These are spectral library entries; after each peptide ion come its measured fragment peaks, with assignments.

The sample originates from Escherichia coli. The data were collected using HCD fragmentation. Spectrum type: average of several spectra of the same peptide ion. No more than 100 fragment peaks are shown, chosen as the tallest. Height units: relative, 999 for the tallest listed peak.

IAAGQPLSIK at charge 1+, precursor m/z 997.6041
* 69.35 (38)
* 70.07 (114) [immonium P]
* 86.10 (118) [immonium L/I]
* 97.37 (125)
* 101.07 (57) [immonium Q]
* 104.49 (27)
* 110.07 (28)
* 110.85 (36)
* 143.08 (35) [internal AA]
* 146.09 (44)
* 173.13 (28)
* 175.12 (35)
* 183.15 (37) [internal PL-CO]
* 185.13 (36) [b2]
* 211.14 (136) [internal PL]
* 218.37 (27)
* 251.23 (25)
* 256.17 (30) [b3]
* 257.12 (117) [internal AGQ]
* 260.20 (30) [y2]
* 280.17 (115) [internal PLS-H2O]
* 298.18 (133) [internal PLS]
* 314.17 (112)
* 328.16 (166) [internal AAGQ]
* 330.21 (118)
* 346.15 (46)
* 347.23 (126) [y3]
* 348.66 (36)
* 373.68 (28)
* 383.27 (38)
* 393.25 (59)
* 396.22 (36) [internal GQPL]
* 424.22 (38) [b5-NH3]
* 441.24 (192) [b5]
* 474.21 (231)
* 488.62 (29)
* 509.31 (37)
* 538.30 (47) [b6]
* 557.28 (54)
* 557.37 (999) [y5]
* 651.38 (50) [b7]
* 656.35 (51)
* 684.35 (197)
* 720.40 (47) [b8-H2O]
* 738.42 (50) [b8]
* 742.44 (61) [y7]
* 813.48 (106) [y8]
* 966.39 (34)
* 1015.97 (44)
Assignment confidence: almost certain

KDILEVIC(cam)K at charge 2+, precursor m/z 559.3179
* 101.07 (57)
* 101.11 (117) [a1]
* 102.06 (52) [immonium E]
* 104.05 (49)
* 110.07 (135)
* 115.09 (29)
* 120.08 (431)
* 128.11 (70)
* 129.10 (999) [y1-H2O]
* 130.09 (159) [y1-NH3]
* 131.12 (23)
* 133.04 (157) [immonium C(cam)]
* 136.08 (113)
* 143.12 (114)
* 147.11 (280) [y1]
* 155.12 (25)
* 159.08 (42)
* 171.11 (85)
* 173.13 (140)
* 175.12 (155)
* 183.11 (87)
* 183.15 (159)
* 185.16 (66) [internal VI-CO]
* 197.13 (61)
* 197.16 (63)
* 199.11 (63)
* 199.18 (42) [internal IL-CO]
* 201.12 (175)
* 205.10 (88)
* 209.09 (58)
* 213.16 (39) [internal VI]
* 215.14 (95) [internal LE-CO]
* 226.12 (151) [b2-H2O]
* 227.10 (141) [b2-NH3]
* 227.18 (39) [internal IL]
* 228.13 (38)
* 242.15 (45)
* 243.13 (77) [internal LE]
* 244.13 (183) [b2]
* 272.11 (35)
* 274.12 (74) [internal IC(cam)]
* 289.13 (90) [y2-H2O]
* 290.12 (61) [y2-NH3]
* 307.14 (601) [y2]
* 329.22 (40) [a3]
* 339.20 (57) [b3-H2O]
* 340.19 (54) [b3-NH3]
* 356.22 (50) [internal ILE]
* 357.21 (134) [b3]
* 420.23 (223) [y3]
* 442.30 (42) [a4]
* 470.30 (51) [b4]
* 471.25 (121) [internal DILE]
* 519.30 (136) [y4]
* 550.81 (87) [p-NH3^2]
* 570.31 (96)
* 582.31 (32) [b5-NH3]
* 599.34 (69) [b5]
* 630.33 (35) [y5-H2O]
* 648.34 (162) [y5]
* 670.41 (37) [a6]
* 681.38 (35) [b6-NH3]
* 698.41 (150) [b6]
* 761.42 (212) [y6]
* 811.49 (94) [b7]
* 874.51 (193) [y7]
* 989.53 (236) [y8]
Assignment confidence: almost certain

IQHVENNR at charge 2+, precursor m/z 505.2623
* 70.07 (625)
* 70.14 (15)
* 72.08 (81) [immonium V]
* 74.06 (31)
* 84.04 (55) [immonium E-H2O]
* 84.08 (58)
* 86.10 (999) [immonium L/I]
* 87.06 (20) [immonium N]
* 101.07 (89) [immonium Q]
* 104.05 (75)
* 110.07 (573) [immonium H]
* 112.09 (30) [immonium R-NH3]
* 115.09 (27)
* 120.08 (31)
* 124.52 (24)
* 124.53 (43)
* 124.54 (55)
* 124.54 (22)
* 124.55 (44)
* 124.55 (28)
* 124.56 (26)
* 124.56 (15)
* 124.57 (49)
* 124.58 (19)
* 124.59 (18)
* 129.07 (25)
* 129.10 (86)
* 130.09 (40)
* 131.12 (328)
* 136.08 (96)
* 138.07 (31)
* 143.08 (41)
* 147.11 (70)
* 156.08 (16)
* 157.10 (128)
* 157.13 (24)
* 158.09 (25) [y1-NH3]
* 167.08 (34)
* 173.13 (47)
* 175.12 (129) [y1]
* 183.11 (17)
* 185.09 (100)
* 185.16 (17)
* 191.08 (22)
* 197.13 (19)
* 201.12 (17)
* 208.10 (47)
* 209.14 (167) [internal HV-CO]
* 213.21 (39)
* 214.15 (27) [a2]
* 220.12 (20)
* 221.10 (53)
* 225.12 (129) [b2-NH3]
* 231.11 (74)
* 232.14 (23)
* 234.14 (17)
* 237.13 (159) [internal HV]
* 242.15 (151) [b2]
* 248.11 (43)
* 249.10 (182)
* 258.11 (16)
* 260.20 (20)
* 266.12 (27) [internal QH]
* 272.14 (29) [y2-NH3]
* 289.16 (34) [y2]
* 294.12 (33)
* 301.15 (20)
* 301.78 (34)
* 335.22 (19)
* 344.17 (31)
* 348.17 (58)
* 361.20 (35) [b3-H2O]
* 361.24 (36)
* 379.21 (218) [b3]
* 384.69 (529) [y6^2]
* 386.18 (24) [y3-NH3]
* 393.19 (19)
* 403.20 (136) [y3]
* 431.20 (22)
* 431.69 (21)
* 439.71 (181) [y7-H2O^2]
* 440.21 (171) [y7-NH3^2]
* 448.72 (33) [y7^2]
* 452.24 (24)
* 487.74 (47)
* 498.19 (21)
* 514.24 (30) [y4-H2O]
* 515.22 (16) [y4-NH3]
* 532.25 (413) [y4]
* 560.34 (31)
* 574.29 (17)
* 631.31 (504) [y5]
* 661.39 (34)
* 673.36 (27)
* 680.36 (16)
* 736.35 (20)
* 751.35 (33) [y6-NH3]
* 768.37 (394) [y6]
* 824.45 (28)
* 911.48 (24)
Assignment confidence: almost certain

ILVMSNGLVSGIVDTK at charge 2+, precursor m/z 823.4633
* 116.07 (39)
* 120.08 (473)
* 129.10 (999) [y1-H2O]
* 130.09 (90) [y1-NH3]
* 136.08 (167)
* 147.11 (210) [y1]
* 155.08 (90)
* 159.09 (40)
* 169.10 (27)
* 169.13 (96)
* 173.09 (90)
* 173.13 (54)
* 175.12 (148)
* 183.11 (53)
* 183.15 (94)
* 185.13 (42)
* 185.17 (84)
* 187.11 (34)
* 197.13 (121)
* 199.11 (49)
* 199.18 (279) [a2]
* 200.14 (205)
* 201.12 (127)
* 209.09 (58)
* 211.15 (85)
* 212.10 (51)
* 215.14 (201)
* 216.10 (88)
* 217.14 (63)
* 226.12 (312)
* 226.16 (33)
* 227.10 (71)
* 227.18 (415) [b2]
* 228.14 (106)
* 229.12 (77)
* 229.16 (82)
* 230.12 (67)
* 234.13 (44)
* 242.15 (81)
* 243.15 (165)
* 244.13 (91)
* 244.17 (52)
* 245.09 (72)
* 245.13 (109)
* 248.16 (288) [y2]
* 260.20 (43)
* 261.16 (45)
* 262.12 (200)
* 268.17 (37)
* 286.14 (76)
* 286.18 (85)
* 300.16 (54)
* 325.19 (57)
* 326.25 (114) [b3]
* 341.18 (42)
* 355.18 (49)
* 358.22 (118)
* 363.19 (123) [y3]
* 373.19 (97)
* 374.25 (41)
* 390.22 (38)
* 505.29 (125)
* 523.80 (49)
* 526.25 (161)
* 590.37 (49)
* 618.37 (219)
* 632.36 (56) [y6]
* 639.34 (132)
* 692.90 (110)
* 719.40 (149) [y7]
* 731.46 (123)
* 752.42 (92)
* 818.46 (100) [y8]
* 899.50 (141)
* 914.47 (61)
* 1009.54 (74)
* 1012.58 (94)
* 1046.59 (132)
* 1102.61 (72) [y11]
* 1138.50 (56)
* 1144.64 (66)
* 1159.64 (88)
* 1189.65 (114) [y12]
* 1238.68 (48)
* 1244.68 (94)
* 1246.70 (99)
* 1256.70 (748)
* 1320.69 (73) [y13]
* 1384.80 (36)
Assignment confidence: almost certain

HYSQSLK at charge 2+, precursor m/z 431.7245
* 101.07 (88) [immonium Q]
* 101.11 (19) [immonium K]
* 102.06 (41)
* 110.07 (999) [immonium H]
* 112.09 (27)
* 115.05 (16)
* 115.09 (114)
* 116.07 (63)
* 120.08 (110)
* 127.09 (16)
* 129.07 (31)
* 129.10 (542) [y1-H2O]
* 130.09 (370) [y1-NH3]
* 136.08 (77) [immonium Y]
* 138.07 (38)
* 141.07 (19)
* 141.10 (21)
* 143.08 (65)
* 143.12 (21)
* 147.11 (472) [y1]
* 153.07 (18)
* 157.11 (13)
* 157.13 (74)
* 158.09 (136)
* 159.08 (29)
* 169.10 (18)
* 171.08 (24)
* 171.11 (27)
* 173.13 (40) [internal SL-CO]
* 175.12 (366)
* 181.06 (13)
* 185.13 (69)
* 186.09 (53)
* 186.12 (31)
* 187.14 (17)
* 197.13 (14)
* 198.09 (28)
* 201.12 (21) [internal SL]
* 204.13 (71)
* 208.95 (22)
* 212.10 (17)
* 218.15 (62)
* 226.12 (22)
* 228.11 (65)
* 230.13 (119)
* 240.10 (43)
* 242.19 (19) [y2-H2O]
* 244.13 (15)
* 244.17 (21)
* 244.62 (32)
* 246.18 (49)
* 251.10 (17) [internal YS]
* 256.11 (19)
* 258.13 (105)
* 258.61 (22) [b4^2]
* 260.20 (110) [y2]
* 262.14 (68)
* 263.14 (70)
* 270.61 (22)
* 273.13 (310) [a2]
* 284.12 (26)
* 285.12 (58) [internal SQS-H2O]
* 293.12 (37) [b5-H2O^2]
* 301.13 (364) [b2]
* 303.13 (54) [internal SQS]
* 303.18 (45)
* 311.17 (14)
* 319.16 (33)
* 333.18 (29)
* 334.18 (58)
* 340.14 (52)
* 347.23 (105) [y3]
* 352.14 (14)
* 361.03 (113)
* 361.15 (19) [internal YSQ-H2O]
* 370.15 (31) [b3-H2O]
* 379.16 (21) [internal YSQ]
* 388.16 (67) [b3]
* 398.21 (26)
* 405.18 (53)
* 414.21 (34)
* 423.71 (76)
* 448.18 (44)
* 458.26 (33) [y4-NH3]
* 466.19 (32) [internal YSQS]
* 475.29 (20) [y4]
* 488.22 (21) [a4]
* 498.21 (42) [b4-H2O]
* 516.22 (114) [b4]
* 522.26 (22)
* 562.32 (146) [y5]
* 575.26 (21) [a5]
* 585.24 (134) [b5-H2O]
* 603.25 (118) [b5]
* 634.30 (40)
* 670.33 (17)
* 688.34 (24)
* 698.32 (25) [b6-H2O]
* 708.37 (19)
* 725.38 (160) [y6]
Assignment confidence: almost certain

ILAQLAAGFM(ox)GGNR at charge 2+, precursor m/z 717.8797
* 101.07 (219) [immonium Q]
* 110.07 (287)
* 120.08 (234) [immonium F]
* 127.09 (265)
* 129.10 (505)
* 136.08 (456)
* 147.11 (254)
* 159.09 (222)
* 171.11 (153)
* 173.13 (210)
* 175.12 (252) [y1]
* 185.13 (119) [internal LA]
* 199.18 (618) [a2]
* 201.12 (152)
* 210.03 (229)
* 214.15 (120)
* 226.12 (127)
* 227.18 (734) [b2]
* 244.17 (120)
* 272.17 (239)
* 286.15 (285)
* 298.21 (225) [b3]
* 303.46 (424)
* 402.18 (181)
* 426.27 (381) [b4]
* 497.31 (159)
* 690.33 (290) [y7-CH4SO]
* 697.31 (146) [y6]
* 708.87 (153) [p-H2O^2]
* 754.33 (626) [y7]
* 761.37 (339) [y8-CH4SO]
* 825.37 (719) [y8]
* 832.41 (484) [y9-CH4SO]
* 896.40 (999) [y9]
* 945.49 (291) [y10-CH4SO]
* 989.54 (149)
* 1009.49 (509) [y10]
* 1144.58 (154) [y12-CH4SO]
* 1208.57 (264) [y12]
Assignment confidence: almost certain